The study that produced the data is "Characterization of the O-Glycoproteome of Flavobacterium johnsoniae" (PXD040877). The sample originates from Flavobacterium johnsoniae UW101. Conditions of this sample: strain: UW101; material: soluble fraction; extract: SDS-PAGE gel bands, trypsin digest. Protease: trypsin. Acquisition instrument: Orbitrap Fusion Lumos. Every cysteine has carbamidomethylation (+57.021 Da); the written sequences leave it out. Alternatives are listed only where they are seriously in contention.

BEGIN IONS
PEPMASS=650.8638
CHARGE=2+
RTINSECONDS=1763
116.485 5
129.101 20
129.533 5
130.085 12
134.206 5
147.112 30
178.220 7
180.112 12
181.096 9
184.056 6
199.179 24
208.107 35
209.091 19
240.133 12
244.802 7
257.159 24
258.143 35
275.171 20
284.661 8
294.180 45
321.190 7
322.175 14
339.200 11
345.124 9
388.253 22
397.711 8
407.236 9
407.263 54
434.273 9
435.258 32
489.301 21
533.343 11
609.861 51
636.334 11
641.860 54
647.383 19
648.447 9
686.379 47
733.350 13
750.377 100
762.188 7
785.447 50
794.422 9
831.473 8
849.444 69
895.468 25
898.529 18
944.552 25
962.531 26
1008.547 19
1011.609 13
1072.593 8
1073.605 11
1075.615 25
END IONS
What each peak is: y1 147.112 | y2 275.171 | y3 388.253 | y4 489.301 | y5 636.334 | y6 750.377 | y7 849.444 | y8 962.531 | y9 1075.615 | b3 339.200 | y1-H2O 129.101 | y1-NH3 130.085 | y2-H2O 257.159 | y2-NH3 258.143 | y6-CH4SO 686.379 | y6-NH3 733.350 | y7-CH4SO 785.447 | y8-CH4SO 898.529 | y9-CH4SO 1011.609 | b2-H2O 208.107 | b2-NH3 209.091 | b3-H2O 321.190 | b3-NH3 322.175 | b4-H2O 434.273 | b4-NH3 435.258 | b5-H2O 533.343 | b6-H2O 647.383 | b7-H2O 794.422 | b8-H2O 895.468 | b9-H2O 1008.547 | precursor-H2O^2 641.860
Peptide: QPLLVNM[+15.9949]TLQK
Conf.: 0.99
Other contenders: none in contention
Modifications: oxidation on M7
Formula: C57H101N15O17S
Bond coverage: 9 of 10
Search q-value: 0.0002
Source protein: Zoocin A peptidase family M23 (Fjoh_0119, A5FNQ4)
Protein's organism: Flavobacterium johnsoniae